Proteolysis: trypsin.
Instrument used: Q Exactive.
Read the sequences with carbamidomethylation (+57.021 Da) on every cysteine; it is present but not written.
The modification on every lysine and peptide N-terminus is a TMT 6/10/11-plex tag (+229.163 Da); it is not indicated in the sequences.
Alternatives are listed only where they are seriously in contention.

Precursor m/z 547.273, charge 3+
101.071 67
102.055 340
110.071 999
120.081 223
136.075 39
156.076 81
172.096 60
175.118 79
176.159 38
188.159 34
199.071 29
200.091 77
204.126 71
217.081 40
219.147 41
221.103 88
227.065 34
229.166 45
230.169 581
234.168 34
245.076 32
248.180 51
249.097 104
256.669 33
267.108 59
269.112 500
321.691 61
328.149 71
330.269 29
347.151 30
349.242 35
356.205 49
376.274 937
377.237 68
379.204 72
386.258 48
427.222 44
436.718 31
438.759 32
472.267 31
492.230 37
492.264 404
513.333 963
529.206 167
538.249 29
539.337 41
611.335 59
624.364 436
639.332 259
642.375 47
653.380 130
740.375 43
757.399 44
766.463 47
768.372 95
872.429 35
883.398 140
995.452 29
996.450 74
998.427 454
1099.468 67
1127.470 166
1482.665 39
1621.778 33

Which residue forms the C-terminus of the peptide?
Lysine (K).

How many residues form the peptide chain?
9 amino acid residues.

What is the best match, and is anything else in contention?
FDFEDDEHK, 99%

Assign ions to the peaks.
102.055,imm. E
110.071,imm. H
120.081,imm. F
217.081,internal ED-28
227.065,internal ED-18
230.169,intact tag
245.076,internal ED
249.097,internal EH-18
267.108,internal EH
321.691,y3^2
349.242,a1
376.274,y1
377.237,b1
379.204,y4^2
436.718,y5^2
492.230,y6-18^2
492.264,b2
513.333,y2
611.335,a3
624.364,y3-18
639.332,b3
642.375,y3
740.375,y4-17
757.399,y4
768.372,b4
872.429,y5
883.398,b5
998.427,b6
1099.468,a7
1127.470,b7

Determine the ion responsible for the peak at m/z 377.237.
The signal at m/z 377.237 corresponds to b1, namely the first residue (F), charge 1+.

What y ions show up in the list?
y1, y2, y3, y4 and y5.